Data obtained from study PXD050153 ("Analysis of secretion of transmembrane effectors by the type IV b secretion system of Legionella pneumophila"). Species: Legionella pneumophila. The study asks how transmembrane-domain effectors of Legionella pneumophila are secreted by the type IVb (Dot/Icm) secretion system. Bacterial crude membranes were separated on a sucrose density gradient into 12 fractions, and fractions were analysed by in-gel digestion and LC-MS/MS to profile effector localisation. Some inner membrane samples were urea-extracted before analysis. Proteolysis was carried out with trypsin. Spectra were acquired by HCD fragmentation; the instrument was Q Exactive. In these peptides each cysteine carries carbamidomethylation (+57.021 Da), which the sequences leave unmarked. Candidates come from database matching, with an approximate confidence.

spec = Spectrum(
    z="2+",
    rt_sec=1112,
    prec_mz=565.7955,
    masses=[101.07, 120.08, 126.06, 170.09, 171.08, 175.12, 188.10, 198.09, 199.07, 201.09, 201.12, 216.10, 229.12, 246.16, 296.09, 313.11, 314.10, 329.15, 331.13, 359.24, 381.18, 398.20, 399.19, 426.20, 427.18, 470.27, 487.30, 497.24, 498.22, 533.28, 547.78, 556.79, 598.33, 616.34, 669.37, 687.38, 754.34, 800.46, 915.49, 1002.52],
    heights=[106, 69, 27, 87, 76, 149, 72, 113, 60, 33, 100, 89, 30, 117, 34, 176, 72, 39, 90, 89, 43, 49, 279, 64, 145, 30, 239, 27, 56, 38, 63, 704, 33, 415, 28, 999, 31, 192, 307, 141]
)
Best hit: QSDIAEQIAR (99%)
Modifications: none; Monoisotopic mass: 1129.5728 Da; Mass error: +3.3 ppm; Matched intensity: 86%; Cleavages seen: 9 of 9
Ions assigned: [(101.07, "a1"), (175.12, "y1"), (188.10, "a2"), (198.09, "b2-H2O"), (199.07, "b2-NH3"), (201.09, "AE internal"), (201.12, "DI-CO internal"), (216.10, "b2"), (229.12, "DI internal"), (246.16, "y2"), (313.11, "b3-H2O"), (314.10, "b3-NH3"), (329.15, "AEQ internal"), (331.13, "b3"), (359.24, "y3"), (426.20, "b4-H2O"), (427.18, "b4-NH3"), (470.27, "y4-NH3"), (487.30, "y4"), (497.24, "b5-H2O"), (498.22, "b5-NH3"), (556.79, "p-H2O^2+"), (598.33, "y5-H2O"), (616.34, "y5"), (669.37, "y6-H2O"), (687.38, "y6"), (754.34, "b7-H2O"), (800.46, "y7"), (915.49, "y8"), (1002.52, "y9")]